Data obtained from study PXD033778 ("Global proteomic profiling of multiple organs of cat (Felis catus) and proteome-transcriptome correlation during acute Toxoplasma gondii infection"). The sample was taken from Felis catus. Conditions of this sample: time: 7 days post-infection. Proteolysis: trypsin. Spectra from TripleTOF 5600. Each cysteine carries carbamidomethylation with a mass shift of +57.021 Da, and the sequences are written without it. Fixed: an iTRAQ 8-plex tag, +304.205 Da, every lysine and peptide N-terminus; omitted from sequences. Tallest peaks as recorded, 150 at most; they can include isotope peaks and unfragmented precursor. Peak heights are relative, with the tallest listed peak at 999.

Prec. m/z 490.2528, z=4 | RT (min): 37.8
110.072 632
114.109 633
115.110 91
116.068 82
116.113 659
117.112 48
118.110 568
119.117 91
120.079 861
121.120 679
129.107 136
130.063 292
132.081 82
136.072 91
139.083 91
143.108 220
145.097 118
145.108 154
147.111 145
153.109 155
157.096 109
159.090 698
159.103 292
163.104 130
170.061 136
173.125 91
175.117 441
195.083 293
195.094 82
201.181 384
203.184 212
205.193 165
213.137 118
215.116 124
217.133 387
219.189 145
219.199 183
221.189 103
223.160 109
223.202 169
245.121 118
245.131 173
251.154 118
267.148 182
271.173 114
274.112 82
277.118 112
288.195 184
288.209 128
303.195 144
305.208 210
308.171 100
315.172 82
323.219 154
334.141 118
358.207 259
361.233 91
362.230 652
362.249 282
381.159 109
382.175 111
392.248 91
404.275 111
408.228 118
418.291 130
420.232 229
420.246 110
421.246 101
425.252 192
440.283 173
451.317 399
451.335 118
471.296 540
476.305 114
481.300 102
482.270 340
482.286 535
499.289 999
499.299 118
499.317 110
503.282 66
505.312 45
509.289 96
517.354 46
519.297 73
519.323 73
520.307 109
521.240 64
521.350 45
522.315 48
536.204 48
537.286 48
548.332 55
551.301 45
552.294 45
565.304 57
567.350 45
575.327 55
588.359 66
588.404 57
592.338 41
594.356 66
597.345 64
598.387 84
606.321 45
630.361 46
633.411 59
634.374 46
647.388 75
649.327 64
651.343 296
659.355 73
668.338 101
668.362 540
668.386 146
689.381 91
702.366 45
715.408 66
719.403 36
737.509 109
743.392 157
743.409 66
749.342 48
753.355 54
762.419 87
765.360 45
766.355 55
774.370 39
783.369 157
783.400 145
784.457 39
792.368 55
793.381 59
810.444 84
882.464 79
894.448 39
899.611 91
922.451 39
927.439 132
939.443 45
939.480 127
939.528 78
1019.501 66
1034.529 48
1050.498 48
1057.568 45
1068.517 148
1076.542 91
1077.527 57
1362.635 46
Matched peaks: 110.072 = imm(H), 114.109 = tag reporter, 115.110 = tag reporter, 116.113 = tag reporter, 117.112 = tag reporter, 118.110 = tag reporter, 119.117 = tag reporter, 121.120 = tag reporter, 159.090 = imm(W), 175.117 = y1, 213.137 = y3^2, 271.173 = y2-NH3, 308.171 = internal-GHI, 334.141 = internal-FEG, 362.230 = b1, 408.228 = y3-NH3, 471.296 = a2, 482.286 = y4, 499.289 = b2, 521.240 = internal-PFFE, 651.343 = y5-NH3, 668.362 = y5, 743.409 = b4, 766.355 = y6-NH3, 783.400 = y6, 882.464 = y7, 922.451 = y8-NH3, 939.480 = y8, 1050.498 = y9-H2O, 1068.517 = y9, 1076.542 = b7, 1362.635 = y11
Suggested sequence: GHPFFEGVDWGHIR (very high)
Molecular formula: C85[13C]7H128N25[15N]O22 | Precursor error: -4.1 ppm | Share of listed intensity explained: 40% | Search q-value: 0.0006 | Protein match: non-specific serine/threonine protein kinase (STK38L, A0ABI7XGD0) | Position in protein: 385-398 | Taxon: Felis catus | Stretches of unproven order: H12-I13